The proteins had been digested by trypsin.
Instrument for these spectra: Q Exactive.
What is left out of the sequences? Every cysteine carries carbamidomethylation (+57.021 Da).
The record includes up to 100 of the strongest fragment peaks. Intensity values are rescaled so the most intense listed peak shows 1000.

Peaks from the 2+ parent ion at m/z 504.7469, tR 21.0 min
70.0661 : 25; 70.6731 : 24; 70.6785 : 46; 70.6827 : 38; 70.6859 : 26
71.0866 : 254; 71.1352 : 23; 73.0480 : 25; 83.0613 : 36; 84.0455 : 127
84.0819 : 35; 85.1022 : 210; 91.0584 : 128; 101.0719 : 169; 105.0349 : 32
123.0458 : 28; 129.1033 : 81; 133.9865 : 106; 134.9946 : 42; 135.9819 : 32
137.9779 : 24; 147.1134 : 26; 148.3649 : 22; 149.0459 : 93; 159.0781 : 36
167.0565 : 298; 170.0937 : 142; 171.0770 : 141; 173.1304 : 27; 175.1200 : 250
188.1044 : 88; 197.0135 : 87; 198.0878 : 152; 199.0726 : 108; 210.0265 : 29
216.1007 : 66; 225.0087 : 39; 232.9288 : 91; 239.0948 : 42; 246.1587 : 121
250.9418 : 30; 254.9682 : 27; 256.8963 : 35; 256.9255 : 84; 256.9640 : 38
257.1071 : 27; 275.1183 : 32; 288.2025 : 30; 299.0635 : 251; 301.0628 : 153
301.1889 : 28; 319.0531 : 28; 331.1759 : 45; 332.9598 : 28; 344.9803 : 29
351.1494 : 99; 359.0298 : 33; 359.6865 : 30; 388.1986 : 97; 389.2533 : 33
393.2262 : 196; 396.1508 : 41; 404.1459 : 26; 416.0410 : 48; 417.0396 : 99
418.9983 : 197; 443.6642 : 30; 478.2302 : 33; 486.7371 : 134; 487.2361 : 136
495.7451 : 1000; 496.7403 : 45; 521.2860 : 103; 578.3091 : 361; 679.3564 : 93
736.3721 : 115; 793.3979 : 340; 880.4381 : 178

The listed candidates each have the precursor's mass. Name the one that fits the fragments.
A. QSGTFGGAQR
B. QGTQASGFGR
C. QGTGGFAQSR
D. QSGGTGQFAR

Candidate D: QSGGTGQFAR.

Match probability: 0.99
Fragment ions:
y(1): 175.1200
y(2): 246.1587
y(3): 393.2262
y(4): 521.2860
y(5): 578.3091
y(6): 679.3564
y(7): 736.3721
y(8): 793.3979
y(9): 880.4381
b(2): 216.1007
y(6)-H2O(2+): 331.1759
y(7)-H2O(2+): 359.6865
y(8)-H2O(2+): 388.1986
b(2)-H2O: 198.0878
b(2)-NH3: 199.0726
a(1): 101.0719
a(2): 188.1044
p-H2O(2+): 495.7451
internal GT: 159.0781
Q-NH3 immonium: 84.0455